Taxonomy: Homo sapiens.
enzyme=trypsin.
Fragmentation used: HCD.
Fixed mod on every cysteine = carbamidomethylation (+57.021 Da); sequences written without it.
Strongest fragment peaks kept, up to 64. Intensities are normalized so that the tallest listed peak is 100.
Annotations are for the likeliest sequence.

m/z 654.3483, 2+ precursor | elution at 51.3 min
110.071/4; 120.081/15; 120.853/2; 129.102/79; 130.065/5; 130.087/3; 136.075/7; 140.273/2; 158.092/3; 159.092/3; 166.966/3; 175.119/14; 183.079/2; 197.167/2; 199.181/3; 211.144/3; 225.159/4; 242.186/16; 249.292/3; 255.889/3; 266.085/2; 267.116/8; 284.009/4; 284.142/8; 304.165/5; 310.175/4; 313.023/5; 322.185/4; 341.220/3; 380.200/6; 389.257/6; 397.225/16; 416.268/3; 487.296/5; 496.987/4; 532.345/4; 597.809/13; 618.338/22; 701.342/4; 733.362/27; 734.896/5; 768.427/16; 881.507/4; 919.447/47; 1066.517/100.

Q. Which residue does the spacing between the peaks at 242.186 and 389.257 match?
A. The two peaks differ by 147.071; this matches phenylalanine (F), residue mass 147.068.

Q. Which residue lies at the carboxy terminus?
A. R, that is, arginine.

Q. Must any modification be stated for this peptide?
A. Nope.

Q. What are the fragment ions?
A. 120.081 = F immonium; 158.092 = y1-NH3; 159.092 = W immonium; 175.119 = y1; 225.159 = b2-NH3; 242.186 = b2; 389.257 = b3; 416.268 = y3; 487.296 = y4; 597.809 = y9²⁺; 618.338 = y5; 733.362 = y6; 919.447 = y7; 1066.517 = y8

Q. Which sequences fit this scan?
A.
* LKFWDMAQLR (confidence 99%)

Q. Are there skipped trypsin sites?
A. The chain stayed uncut after K2, which makes 1.

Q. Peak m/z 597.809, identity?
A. It is y9²⁺ at m/z 597.809: the last 9 residues (KFWDMAQLR), charge 2+.

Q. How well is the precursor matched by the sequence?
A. The calculated value is m/z 654.3501, and the resulting error is -2.7 ppm.

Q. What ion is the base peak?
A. m/z 1066.517: y8, the last 8 residues (FWDMAQLR), charge 1+.